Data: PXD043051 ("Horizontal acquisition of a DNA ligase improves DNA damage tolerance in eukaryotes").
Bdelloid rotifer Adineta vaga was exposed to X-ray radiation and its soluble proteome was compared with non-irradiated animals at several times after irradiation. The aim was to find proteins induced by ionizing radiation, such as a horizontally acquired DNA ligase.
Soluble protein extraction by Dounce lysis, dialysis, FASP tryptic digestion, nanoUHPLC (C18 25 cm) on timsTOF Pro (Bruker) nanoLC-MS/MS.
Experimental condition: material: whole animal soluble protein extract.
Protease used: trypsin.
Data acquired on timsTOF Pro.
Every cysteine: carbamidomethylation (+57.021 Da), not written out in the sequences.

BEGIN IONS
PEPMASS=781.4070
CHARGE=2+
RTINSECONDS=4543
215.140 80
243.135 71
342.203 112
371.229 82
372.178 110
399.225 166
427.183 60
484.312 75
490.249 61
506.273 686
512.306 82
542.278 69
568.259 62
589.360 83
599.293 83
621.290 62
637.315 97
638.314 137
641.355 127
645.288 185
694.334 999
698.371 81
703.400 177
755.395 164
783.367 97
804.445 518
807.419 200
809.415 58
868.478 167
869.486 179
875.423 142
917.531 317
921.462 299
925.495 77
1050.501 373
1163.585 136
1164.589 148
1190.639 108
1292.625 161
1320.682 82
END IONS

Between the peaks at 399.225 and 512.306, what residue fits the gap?
The spacing comes out at 113.081. That corresponds to leucine or isoleucine (L/I), residue mass 113.084.

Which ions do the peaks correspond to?
- int EL-CO, 215.140
- int EL, 243.135
- int VEL, 342.203
- a4, 371.229
- int ELE, 372.178
- b4, 399.225
- a5, 484.312
- y4, 506.273
- b5, 512.306
- y5, 637.315
- y11-NH3 2+, 638.314
- b6, 641.355
- y6, 694.334
- b7, 755.395
- y7, 807.419
- b8, 868.478
- b8 isotope, 869.486
- y8, 921.462
- b9, 925.495
- y9, 1050.501
- y10, 1163.585
- y10 isotope, 1164.589
- y11, 1292.625

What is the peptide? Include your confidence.
1. AVVELENIGMPFSR - very strong

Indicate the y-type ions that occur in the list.
y4, y5, y6, y7, y8, y9, y10 and y11.

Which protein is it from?
Succinate dehydrogenase [ubiquinone] flavoprotein subunit, mitochondrial (EDS130_LOCUS12588, A0A814DMV3, Adineta ricciae), residues 146 to 159; number of other genes with the same peptide: 10.